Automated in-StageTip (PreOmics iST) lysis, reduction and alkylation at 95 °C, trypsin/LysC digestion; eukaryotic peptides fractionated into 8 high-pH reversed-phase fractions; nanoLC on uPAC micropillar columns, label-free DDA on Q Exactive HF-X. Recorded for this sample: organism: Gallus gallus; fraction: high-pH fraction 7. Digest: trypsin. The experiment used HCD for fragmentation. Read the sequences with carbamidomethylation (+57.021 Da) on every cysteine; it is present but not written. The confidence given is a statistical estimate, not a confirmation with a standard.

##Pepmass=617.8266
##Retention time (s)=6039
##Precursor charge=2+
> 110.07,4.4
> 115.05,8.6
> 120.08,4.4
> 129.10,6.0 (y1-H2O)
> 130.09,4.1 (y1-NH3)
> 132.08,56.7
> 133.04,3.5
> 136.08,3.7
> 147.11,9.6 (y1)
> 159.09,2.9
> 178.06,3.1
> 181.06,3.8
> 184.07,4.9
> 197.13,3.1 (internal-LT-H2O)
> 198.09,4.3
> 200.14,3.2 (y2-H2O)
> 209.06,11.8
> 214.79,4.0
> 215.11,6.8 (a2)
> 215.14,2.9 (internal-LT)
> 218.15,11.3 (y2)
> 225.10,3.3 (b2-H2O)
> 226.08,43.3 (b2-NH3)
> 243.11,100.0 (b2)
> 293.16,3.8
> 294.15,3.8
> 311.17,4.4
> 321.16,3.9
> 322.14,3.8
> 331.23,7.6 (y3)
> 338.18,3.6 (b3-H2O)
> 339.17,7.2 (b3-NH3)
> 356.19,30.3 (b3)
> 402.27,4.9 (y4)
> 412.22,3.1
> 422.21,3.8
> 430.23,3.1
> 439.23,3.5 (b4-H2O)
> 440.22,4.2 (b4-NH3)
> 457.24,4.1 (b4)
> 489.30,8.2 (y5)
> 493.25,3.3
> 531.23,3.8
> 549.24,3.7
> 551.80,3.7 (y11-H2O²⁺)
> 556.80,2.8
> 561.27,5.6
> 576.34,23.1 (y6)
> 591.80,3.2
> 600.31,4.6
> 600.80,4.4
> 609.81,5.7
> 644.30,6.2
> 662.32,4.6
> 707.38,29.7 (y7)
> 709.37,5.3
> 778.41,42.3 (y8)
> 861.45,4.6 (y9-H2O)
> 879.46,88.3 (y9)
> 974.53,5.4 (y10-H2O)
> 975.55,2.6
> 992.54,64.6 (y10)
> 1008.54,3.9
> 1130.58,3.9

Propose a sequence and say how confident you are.
NQLTAMSSALAK (prob. 0.99)

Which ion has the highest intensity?
m/z 243.11 is identified as b2, representing the first 2 residues (NQ), charge 1+.

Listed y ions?
y1, y2, y3, y4, y5, y6, y7, y8, y9 and y10.

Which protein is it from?
Eukaryotic translation initiation factor 3 subunit A (EIF3A, A0A8V0XE72, Gallus gallus), residues 521 to 532.

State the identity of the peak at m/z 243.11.
m/z 243.11 is due to b2, that is, the first 2 residues (NQ), charge 1+.